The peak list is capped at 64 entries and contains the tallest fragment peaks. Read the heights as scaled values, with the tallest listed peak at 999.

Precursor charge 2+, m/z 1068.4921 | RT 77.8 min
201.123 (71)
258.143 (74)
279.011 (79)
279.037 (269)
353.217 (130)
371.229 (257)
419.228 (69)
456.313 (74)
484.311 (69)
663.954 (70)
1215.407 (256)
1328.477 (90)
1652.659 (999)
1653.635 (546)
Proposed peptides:
1. DYTVELM[Oxidation]TDSFGNYLIQ[Ammonia-loss]K (prob. 35%)
Measured neutral mass: 2134.970 Da
Fragment annotation: TV internal 201.123, y2 258.143, y3-H2O 353.217, y3 371.229, y4 484.311, b14 1652.659

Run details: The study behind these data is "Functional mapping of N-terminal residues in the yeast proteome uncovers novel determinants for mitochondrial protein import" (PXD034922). The biological source of the sample is Saccharomyces cerevisiae. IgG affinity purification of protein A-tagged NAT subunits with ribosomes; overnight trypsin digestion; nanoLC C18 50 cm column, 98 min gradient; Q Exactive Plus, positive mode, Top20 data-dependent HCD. The sample: strain: BY4741; material: cells; genotype: MAK3-protein A tagged; treatment: bait Mak3p (NatC); extract: IgG affinity purification of translating ribosomes (sel-TRAP). enzyme=trypsin. Fragmentation | HCD.